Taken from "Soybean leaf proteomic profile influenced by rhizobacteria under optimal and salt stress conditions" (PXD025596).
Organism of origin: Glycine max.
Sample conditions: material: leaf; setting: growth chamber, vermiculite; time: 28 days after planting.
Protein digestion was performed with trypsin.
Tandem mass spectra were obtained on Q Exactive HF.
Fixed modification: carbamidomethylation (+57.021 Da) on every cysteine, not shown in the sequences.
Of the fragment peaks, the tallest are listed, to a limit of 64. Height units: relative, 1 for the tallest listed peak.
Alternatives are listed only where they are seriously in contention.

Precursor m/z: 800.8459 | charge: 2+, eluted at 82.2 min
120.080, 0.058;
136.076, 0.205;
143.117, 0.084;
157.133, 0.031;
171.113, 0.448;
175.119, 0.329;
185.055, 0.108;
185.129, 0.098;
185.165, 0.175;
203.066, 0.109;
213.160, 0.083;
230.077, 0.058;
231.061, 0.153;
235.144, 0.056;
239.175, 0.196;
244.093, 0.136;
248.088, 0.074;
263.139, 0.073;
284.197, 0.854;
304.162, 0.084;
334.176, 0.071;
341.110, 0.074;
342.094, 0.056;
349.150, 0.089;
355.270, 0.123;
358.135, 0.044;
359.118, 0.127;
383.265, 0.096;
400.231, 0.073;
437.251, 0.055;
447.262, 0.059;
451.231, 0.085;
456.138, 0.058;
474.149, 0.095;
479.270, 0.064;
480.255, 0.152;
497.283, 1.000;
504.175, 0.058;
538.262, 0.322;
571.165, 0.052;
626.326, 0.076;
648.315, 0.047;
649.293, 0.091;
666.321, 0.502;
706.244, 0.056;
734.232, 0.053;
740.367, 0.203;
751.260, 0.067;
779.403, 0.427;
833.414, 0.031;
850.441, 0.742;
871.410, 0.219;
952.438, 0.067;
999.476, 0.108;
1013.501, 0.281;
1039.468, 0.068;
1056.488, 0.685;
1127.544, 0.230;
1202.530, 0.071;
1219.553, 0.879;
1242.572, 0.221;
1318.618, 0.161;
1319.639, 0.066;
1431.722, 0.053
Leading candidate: DDQDNYAIQSFER
ID confidence: secure
Modifications: none; Elemental formula: C67H97N19O27; Theoretical neutral mass: 1599.6801 Da; Precursor error: -1.8 ppm; Explained intensity: 40%; Order not fixed by the main ion series: none
Identified fragments:
ion	m/z
immonium F	120.080
immonium Y	136.076
y1	175.119
a2	203.066
b2	231.061
y2	304.162
b3-H2O	341.110
b3-NH3	342.094
internal NYA	349.150
internal QDN	358.135
b3	359.118
y3	451.231
b4-H2O	456.138
b4	474.149
y4	538.262
b5-NH3	571.165
y5-H2O	648.315
y5-NH3	649.293
y5	666.321
b6-NH3	734.232
b6	751.260
y6	779.403
y7-NH3	833.414
y7	850.441
y8	1013.501
y9	1127.544
y10	1242.572
Likely also present: VALVYGQMNEPPGAR/2 at m/z 801.41, with b2 171.113, b3 284.197, b4 383.265, y4 400.231, y5 497.283, y6 626.326, y7 740.367, y8 871.410, y10 1056.488, y11 1219.553, y12 1318.618